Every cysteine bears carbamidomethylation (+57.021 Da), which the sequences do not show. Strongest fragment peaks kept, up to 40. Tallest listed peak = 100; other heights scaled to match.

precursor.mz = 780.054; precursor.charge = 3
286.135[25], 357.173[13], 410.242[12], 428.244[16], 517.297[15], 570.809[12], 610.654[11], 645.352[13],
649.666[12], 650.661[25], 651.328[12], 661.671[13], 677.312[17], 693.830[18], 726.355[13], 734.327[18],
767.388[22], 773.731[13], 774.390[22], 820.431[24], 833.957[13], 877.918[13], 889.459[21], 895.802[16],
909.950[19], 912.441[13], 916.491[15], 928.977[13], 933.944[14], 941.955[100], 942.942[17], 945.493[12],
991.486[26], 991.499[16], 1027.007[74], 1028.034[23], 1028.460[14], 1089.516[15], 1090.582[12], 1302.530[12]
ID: EGVAVEDSIHPDSIVLGTQDEK
Estimated confidence: 0.90
Next best: -
Intensity explained: 43%
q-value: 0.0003
Source protein: UDP-glucose 6-dehydrogenase (NEF87_004130, A0ABY6HWD6)
Organism: Candidatus Lokiarchaeum
Neutral mass: 2337.140 Da
Order taken from the database: E1-V3, E6-H10, P11-I14, V15-L16, G17-K22
Annotated peaks: 941.955 -> y17^2; 1027.007 -> y19^2; 991.486 -> y18^2; 286.135 -> b3; 774.390 -> precursor-17^3; 767.388 -> y14-18^2; 889.459 -> y8; 677.312 -> y6; 357.173 -> b4; 651.328 -> y12^2

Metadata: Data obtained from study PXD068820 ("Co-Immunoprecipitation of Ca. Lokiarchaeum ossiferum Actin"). Species: Candidatus Lokiarchaeum ossiferum. Recorded for this sample: material: formaldehyde-crosslinked cell lysate; treatment: anti-Lokiactin antibody pull-down; extract: immunoprecipitation, on-bead digest. Digest: trypsin. Data acquired on timsTOF HT.